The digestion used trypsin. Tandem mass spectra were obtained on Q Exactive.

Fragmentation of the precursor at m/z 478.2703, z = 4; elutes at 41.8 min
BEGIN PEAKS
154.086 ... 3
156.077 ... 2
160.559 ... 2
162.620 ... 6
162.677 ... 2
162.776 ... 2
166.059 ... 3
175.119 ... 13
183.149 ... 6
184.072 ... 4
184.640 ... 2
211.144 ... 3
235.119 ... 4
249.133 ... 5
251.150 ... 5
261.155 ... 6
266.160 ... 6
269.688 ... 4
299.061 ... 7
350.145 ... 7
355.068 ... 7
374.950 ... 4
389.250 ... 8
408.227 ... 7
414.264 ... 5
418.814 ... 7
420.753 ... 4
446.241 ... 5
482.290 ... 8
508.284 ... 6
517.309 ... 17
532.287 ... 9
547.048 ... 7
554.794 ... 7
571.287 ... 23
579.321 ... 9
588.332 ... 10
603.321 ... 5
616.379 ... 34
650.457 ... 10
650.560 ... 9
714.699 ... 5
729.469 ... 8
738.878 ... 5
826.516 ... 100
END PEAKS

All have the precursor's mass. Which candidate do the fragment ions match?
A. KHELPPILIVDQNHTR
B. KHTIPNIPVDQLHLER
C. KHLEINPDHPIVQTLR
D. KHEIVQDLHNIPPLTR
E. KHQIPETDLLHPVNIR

C, KHLEINPDHPIVQTLR. Matching the b and y ions to the spectrum gives 4 for A, 3 for B, 11 for C, 6 for D and 4 for E.

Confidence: 99%
Assignments:
  175.119 y1
  389.250 y3
  517.309 y4
  616.379 y5
  729.469 y6
  826.516 y7
  482.290 y8++
  588.332 y10++
  266.160 b2
  508.284 b4
  579.321 b15+++
  249.133 b2-NH3
  408.227 b7-NH3++
  183.149 internal PI-CO
  211.144 internal PI
  235.119 internal HP
  251.150 internal HL
  350.145 internal PDH